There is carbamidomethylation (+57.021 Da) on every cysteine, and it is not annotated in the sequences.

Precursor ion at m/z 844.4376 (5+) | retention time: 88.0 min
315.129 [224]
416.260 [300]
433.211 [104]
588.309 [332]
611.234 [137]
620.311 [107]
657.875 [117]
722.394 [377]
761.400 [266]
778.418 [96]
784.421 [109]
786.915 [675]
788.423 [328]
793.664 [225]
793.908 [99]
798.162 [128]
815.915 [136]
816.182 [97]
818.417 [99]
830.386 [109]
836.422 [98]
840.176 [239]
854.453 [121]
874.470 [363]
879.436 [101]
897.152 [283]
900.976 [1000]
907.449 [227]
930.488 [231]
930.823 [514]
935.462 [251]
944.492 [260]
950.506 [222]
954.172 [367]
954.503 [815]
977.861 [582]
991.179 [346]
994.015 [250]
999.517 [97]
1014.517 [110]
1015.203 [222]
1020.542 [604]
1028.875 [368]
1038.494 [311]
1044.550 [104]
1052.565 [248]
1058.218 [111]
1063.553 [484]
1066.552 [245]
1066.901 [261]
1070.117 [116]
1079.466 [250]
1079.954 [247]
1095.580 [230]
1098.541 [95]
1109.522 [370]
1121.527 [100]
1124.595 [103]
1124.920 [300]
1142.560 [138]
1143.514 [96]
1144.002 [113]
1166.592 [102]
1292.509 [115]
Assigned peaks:
416.260: y4
588.309: y6
657.875: y13(2+)
722.394: y14(2+)
786.915: y15(2+)
788.423: y8
879.436: b16-17(2+)
900.976: y17(2+)
944.492: b17(2+)
950.506: y18(2+)
991.179: y28(3+)
994.015: y19(2+)
999.517: b19-18(2+)
1028.875: y29(3+)
1044.550: y20(2+)
1095.580: y31(3+)
1124.595: y32(3+)
1124.920: y32(3+) 13C
Top hit: QKTGTAEMSSILEERILGADTSVDLEETGRVLSIGDGIAR
Estimated confidence: 0.90
Also possible: nothing close
PTMs: none
Chemical formula: C176H301N51O66S
Precursor error: +0.7 ppm
Protein match: ATP synthase F(1) complex subunit alpha, mitochondrial (ATP5F1A, P25705)
Position in protein: 44-83
Protein's organism: Homo sapiens
Neutral mass: 4217.152 Da
Order not fixed by the main ion series: Q1-M8, S10-I11, E13-L17, G18-D20, D24-L25, T28-L32, S33-I34, G35-D36, G37-R40

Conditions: Sample organism: Homo sapiens. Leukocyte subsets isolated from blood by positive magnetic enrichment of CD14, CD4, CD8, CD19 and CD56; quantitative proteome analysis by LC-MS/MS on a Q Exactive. The sample: clinical group: rheumatoid arthritis; material: CD14+ monocytes; method: LC-MS/MS Q Exactive. Fragmentation was carried out by HCD.